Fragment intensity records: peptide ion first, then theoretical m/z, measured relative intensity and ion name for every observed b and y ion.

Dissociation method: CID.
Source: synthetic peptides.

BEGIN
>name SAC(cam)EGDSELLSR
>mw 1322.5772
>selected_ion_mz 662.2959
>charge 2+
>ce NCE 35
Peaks
262.151:130 = y2 | 319.107:50 = b3 | 375.235:130 = y3
448.150:70 = b4 | 488.319:100 = y4 | 505.171:20 = b5
583.261:999 = y10^2 | 617.362:60 = y5 | 618.780:40 = y11^2
620.198:70 = b6 | 704.394:120 = y6 | 707.230:20 = b7
819.421:90 = y7 | 836.273:50 = b8 | 876.442:330 = y8
949.357:90 = b9 | 1005.485:200 = y9 | 1062.441:130 = b10
1149.473:30 = b11 | 1165.515:30 = y10
END

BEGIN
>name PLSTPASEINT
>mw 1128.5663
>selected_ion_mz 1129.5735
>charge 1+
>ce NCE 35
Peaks
399.224:30 = b4 | 496.277:10 = b5 | 563.267:30 = y5
567.314:90 = b6 | 634.304:10 = y6 | 654.346:30 = b7
731.357:999 = y7 | 783.388:260 = b8 | 832.405:230 = y8
896.472:569 = b9 | 919.437:80 = y9 | 1010.515:529 = b10
1032.521:30 = y10
END

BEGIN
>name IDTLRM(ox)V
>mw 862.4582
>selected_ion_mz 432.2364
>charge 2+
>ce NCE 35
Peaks
229.118:490 = b2 | 265.122:50 = y2 | 318.181:100 = y5^2
330.166:140 = b3 | 373.697:360 = b6^2 | 375.694:50 = y6^2
421.223:260 = y3 | 443.250:20 = b4 | 534.307:200 = y4
599.351:80 = b5 | 635.354:999 = y5 | 746.387:70 = b6
750.381:150 = y6
END

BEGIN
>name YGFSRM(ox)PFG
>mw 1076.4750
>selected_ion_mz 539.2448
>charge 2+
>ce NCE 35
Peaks
221.092:70 = b2 | 223.108:20 = y2 | 320.160:180 = y3
368.160:60 = b3 | 379.668:30 = b6^2 | 428.195:80 = b7^2
429.202:390 = y7^2 | 455.193:60 = b4 | 457.713:70 = y8^2
467.196:60 = y4 | 501.729:999 = b8^2 | 611.294:90 = b5
623.297:130 = y5 | 710.329:370 = y6 | 758.329:340 = b6
855.382:40 = b7 | 857.397:140 = y7 | 914.419:80 = y8
END

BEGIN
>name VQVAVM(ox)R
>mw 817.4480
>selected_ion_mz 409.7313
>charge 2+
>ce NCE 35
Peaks
175.119:10 = y1 | 228.134:470 = b2 | 322.154:30 = y2
327.203:180 = b3 | 360.197:70 = y6^2 | 398.240:50 = b4
421.223:60 = y3 | 492.260:340 = y4 | 497.308:20 = b5
591.328:999 = y5 | 644.344:10 = b6
END

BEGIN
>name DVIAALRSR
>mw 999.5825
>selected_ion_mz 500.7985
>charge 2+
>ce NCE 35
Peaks
175.119:30 = y1 | 215.103:100 = b2 | 262.151:40 = y2
301.690:20 = y5^2 | 328.187:80 = b3 | 337.209:70 = y6^2
393.751:170 = y7^2 | 399.224:40 = b4 | 418.252:20 = y3
443.285:999 = y8^2 | 470.261:50 = b5 | 531.336:40 = y4
602.373:60 = y5 | 673.410:110 = y6 | 739.446:40 = b7
786.494:30 = y7 | 826.478:50 = b8
END

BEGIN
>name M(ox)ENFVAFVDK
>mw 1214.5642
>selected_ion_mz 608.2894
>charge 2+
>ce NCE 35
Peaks
262.140:210 = y2 | 277.085:140 = b2 | 361.208:260 = y3
391.128:140 = b3 | 470.250:20 = y8^2 | 508.277:430 = y4
534.772:40 = y9^2 | 538.197:240 = b4 | 579.314:999 = y5
637.265:160 = b5 | 678.382:440 = y6 | 708.302:130 = b6
825.451:529 = y7 | 855.371:120 = b7 | 939.493:589 = y8
954.439:120 = b8 | 1068.536:110 = y9 | 1069.466:160 = b9
END

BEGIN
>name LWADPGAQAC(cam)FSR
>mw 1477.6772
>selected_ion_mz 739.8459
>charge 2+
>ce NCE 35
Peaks
262.151:20 = y2 | 300.171:220 = b2 | 371.208:60 = b3
409.219:30 = y3 | 486.235:290 = b4 | 497.232:190 = y9^2
554.746:50 = y10^2 | 569.250:60 = y4 | 583.287:20 = b5
590.264:40 = y11^2 | 640.287:100 = y5 | 683.304:70 = y12^2
711.346:140 = b7 | 768.346:100 = y6 | 839.405:100 = b8
896.404:50 = y8 | 910.442:40 = b9 | 993.457:999 = y9
1070.472:30 = b10 | 1108.484:200 = y10 | 1179.521:310 = y11
1217.541:50 = b11 | 1304.573:20 = b12
END

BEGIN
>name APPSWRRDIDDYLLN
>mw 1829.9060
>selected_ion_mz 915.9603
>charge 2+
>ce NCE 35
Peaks
483.749:70 = b8^2 | 522.292:20 = y4 | 540.291:20 = b9^2
597.804:270 = b10^2 | 646.833:50 = y10^2 | 655.318:999 = b11^2
695.362:20 = b6 | 736.849:50 = b12^2 | 793.392:100 = b13^2
831.915:30 = y13^2 | 849.934:280 = b14^2 | 851.464:100 = b7
865.430:20 = y7 | 880.442:30 = y14^2 | 966.490:40 = b8
1194.601:30 = b10 | 1309.628:40 = b11
END

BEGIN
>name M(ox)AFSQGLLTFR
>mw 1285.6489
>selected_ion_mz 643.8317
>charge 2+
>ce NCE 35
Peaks
219.080:210 = b2 | 322.187:400 = y2 | 325.205:20 = y5^2
353.716:10 = y6^2 | 366.148:480 = b3 | 417.745:30 = y7^2
423.235:919 = y3 | 453.180:250 = b4 | 461.261:30 = y8^2
534.795:170 = y9^2 | 536.319:749 = y4 | 570.314:40 = y10^2
581.239:270 = b5 | 638.260:10 = b6 | 649.403:100 = y5
706.425:909 = y6 | 751.344:250 = b7 | 834.483:350 = y7
864.428:410 = b8 | 921.515:999 = y8 | 965.476:370 = b9
1068.584:519 = y9 | 1112.544:60 = b10 | 1139.621:30 = y10
END

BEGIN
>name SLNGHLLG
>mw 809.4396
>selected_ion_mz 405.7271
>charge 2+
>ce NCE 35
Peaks
189.123:30 = y2 | 201.123:330 = b2 | 302.207:20 = y3
305.669:30 = y6^2 | 311.669:10 = b6^2 | 315.166:30 = b3
362.211:40 = y7^2 | 368.211:519 = b7^2 | 439.266:20 = y4
496.288:120 = y5 | 509.247:30 = b5 | 610.331:999 = y6
622.331:100 = b6 | 735.415:50 = b7
END

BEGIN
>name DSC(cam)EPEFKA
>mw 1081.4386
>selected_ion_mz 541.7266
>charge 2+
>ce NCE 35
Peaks
203.066:70 = b2 | 218.150:300 = y2 | 363.097:120 = b3
365.218:180 = y3 | 440.697:789 = y7^2 | 484.213:939 = y8^2
492.139:549 = b4 | 494.261:40 = y4 | 497.203:410 = b8^2
589.192:20 = b5 | 591.314:999 = y5 | 718.235:150 = b6
720.356:400 = y6 | 865.303:849 = b7 | 880.387:240 = y7
993.398:30 = b8
END

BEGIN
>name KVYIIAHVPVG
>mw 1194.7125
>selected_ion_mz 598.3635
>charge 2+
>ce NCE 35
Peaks
228.171:20 = b2 | 272.160:410 = y3 | 371.229:60 = y4
391.234:20 = b3 | 413.253:50 = b7^2 | 462.787:80 = b8^2
484.782:20 = y9^2 | 504.318:90 = b4 | 508.288:30 = y5
511.313:70 = b9^2 | 534.316:80 = y10^2 | 560.847:390 = b10^2
579.325:110 = y6 | 617.402:100 = b5 | 688.439:50 = b6
692.409:70 = y7 | 805.493:40 = y8 | 825.498:90 = b7
924.567:999 = b8 | 968.556:140 = y9 | 1067.625:100 = y10
END